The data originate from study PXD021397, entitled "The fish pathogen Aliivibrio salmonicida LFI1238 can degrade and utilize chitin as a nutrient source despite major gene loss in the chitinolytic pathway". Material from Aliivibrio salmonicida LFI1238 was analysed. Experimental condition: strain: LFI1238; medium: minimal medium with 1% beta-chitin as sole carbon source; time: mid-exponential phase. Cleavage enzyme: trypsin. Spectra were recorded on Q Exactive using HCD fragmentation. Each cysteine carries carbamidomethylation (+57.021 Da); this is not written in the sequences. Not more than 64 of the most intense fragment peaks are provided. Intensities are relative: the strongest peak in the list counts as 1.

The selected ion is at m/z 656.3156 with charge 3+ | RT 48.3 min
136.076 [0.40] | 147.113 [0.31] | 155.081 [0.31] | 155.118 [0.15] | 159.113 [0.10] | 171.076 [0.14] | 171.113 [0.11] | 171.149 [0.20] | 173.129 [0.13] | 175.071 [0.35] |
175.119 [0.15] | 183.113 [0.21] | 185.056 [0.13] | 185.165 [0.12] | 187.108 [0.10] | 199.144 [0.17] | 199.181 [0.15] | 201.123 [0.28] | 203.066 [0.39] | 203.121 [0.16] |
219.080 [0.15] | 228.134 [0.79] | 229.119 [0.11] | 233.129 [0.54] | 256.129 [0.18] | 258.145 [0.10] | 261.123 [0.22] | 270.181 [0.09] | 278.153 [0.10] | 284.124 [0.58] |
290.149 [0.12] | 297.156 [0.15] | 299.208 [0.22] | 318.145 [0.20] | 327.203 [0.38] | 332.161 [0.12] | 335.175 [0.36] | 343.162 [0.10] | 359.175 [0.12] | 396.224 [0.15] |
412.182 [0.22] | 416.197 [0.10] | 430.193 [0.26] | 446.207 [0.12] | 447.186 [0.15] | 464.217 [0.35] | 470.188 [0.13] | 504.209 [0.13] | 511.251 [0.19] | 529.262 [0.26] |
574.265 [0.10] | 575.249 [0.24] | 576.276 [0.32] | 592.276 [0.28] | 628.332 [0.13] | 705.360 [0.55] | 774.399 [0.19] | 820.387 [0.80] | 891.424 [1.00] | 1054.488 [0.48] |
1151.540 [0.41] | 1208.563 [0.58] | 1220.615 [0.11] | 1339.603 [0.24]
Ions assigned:
* 136.076 = imm. Y
* 147.113 = y1
* 155.081 = GP internal
* 159.113 = SV-CO internal
* 171.113 = AV internal
* 171.149 = VV-CO internal
* 175.071 = a2
* 185.056 = b2-H2O
* 187.108 = SV internal
* 199.144 = VV internal
* 201.123 = DL-CO internal
* 203.066 = b2
* 228.134 = VGA internal
* 229.119 = DL internal
* 261.123 = y2-NH3
* 270.181 = AVV internal
* 278.153 = y2
* 284.124 = b3-H2O
* 318.145 = y3-NH3
* 327.203 = VGAV internal
* 332.161 = PYA internal
* 335.175 = y3
* 412.182 = b5-H2O
* 430.193 = b5
* 446.207 = y4-H2O
* 447.186 = PYAD internal
* 464.217 = y4
* 511.251 = b6-H2O
* 529.262 = b6
* 574.265 = y5-H2O
* 575.249 = y5-NH3
* 576.276 = y10 2+
* 592.276 = y5
* 628.332 = b7
* 705.360 = y6
* 820.387 = y7
* 891.424 = y8
* 1054.488 = y9
* 1151.540 = y10
* 1208.563 = y11
* 1339.603 = y12
Best candidate: DSVGAVVMGPYADLQEGMK
Match confidence: confident, 99%
Formula: C84H135N21O29S2 | Mass error: +3.7 ppm | Explained intensity: 77% | Bonds covered: 15 of 18 | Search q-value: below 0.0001 | From protein: ATP synthase subunit alpha (atpA, B6EHT9) | Residues: 69-87 | Species: Aliivibrio salmonicida | Measured neutral mass: 1965.925 Da